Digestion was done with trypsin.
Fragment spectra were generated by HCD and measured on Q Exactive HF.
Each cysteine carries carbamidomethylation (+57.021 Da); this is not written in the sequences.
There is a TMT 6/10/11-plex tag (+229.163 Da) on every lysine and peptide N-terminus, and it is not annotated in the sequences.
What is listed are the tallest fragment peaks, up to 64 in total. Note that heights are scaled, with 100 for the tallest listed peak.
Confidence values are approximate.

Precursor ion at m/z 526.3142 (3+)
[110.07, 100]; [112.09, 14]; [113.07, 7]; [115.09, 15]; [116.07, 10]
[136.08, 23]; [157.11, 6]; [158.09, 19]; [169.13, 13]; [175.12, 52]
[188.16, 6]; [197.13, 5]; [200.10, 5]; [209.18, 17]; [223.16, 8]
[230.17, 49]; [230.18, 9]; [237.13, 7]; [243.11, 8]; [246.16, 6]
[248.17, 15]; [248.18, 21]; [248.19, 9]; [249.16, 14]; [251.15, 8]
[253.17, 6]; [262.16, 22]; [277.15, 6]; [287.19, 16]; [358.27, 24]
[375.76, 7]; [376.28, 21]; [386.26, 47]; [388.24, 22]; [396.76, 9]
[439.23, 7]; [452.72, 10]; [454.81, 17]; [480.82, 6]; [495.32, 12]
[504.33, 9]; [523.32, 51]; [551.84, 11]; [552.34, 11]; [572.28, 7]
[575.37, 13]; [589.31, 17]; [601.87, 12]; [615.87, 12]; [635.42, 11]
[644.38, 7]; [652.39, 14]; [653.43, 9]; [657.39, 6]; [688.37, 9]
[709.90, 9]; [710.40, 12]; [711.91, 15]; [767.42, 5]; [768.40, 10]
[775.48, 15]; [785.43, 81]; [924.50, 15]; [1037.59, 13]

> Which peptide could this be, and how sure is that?
  GVHLRPVNQTAR (firm)

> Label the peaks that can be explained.
imm(H) at 110.07; imm(R-NH3) at 112.09; y1-H2O at 157.11; y1-NH3 at 158.09; PV-CO internal at 169.13; y1 at 175.12; PV internal at 197.13; HL-CO internal at 223.16; cleaved tag at 230.17; VH internal at 237.13; NQ internal at 243.11; y2 at 246.16; HL internal at 251.15; b3^2 at 262.16; b1 at 287.19; a2 at 358.27; b2 at 386.26; b5-NH3^2 at 388.24; b5^2 at 396.76; PVNQ internal at 439.23; a3 at 495.32; b3 at 523.32; b8^2 at 551.84; b8^2 M+1 at 552.34; y5-NH3 at 572.28; y5 at 589.31; b9^2 at 615.87; b10-H2O^2 at 657.39; y6 at 688.37; y7-H2O at 767.42; y7-NH3 at 768.40; b5-NH3 at 775.48; y7 at 785.43; y8-NH3 at 924.50; y9-NH3 at 1037.59

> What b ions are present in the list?
b1, b2, b3, b5, b8 and b9.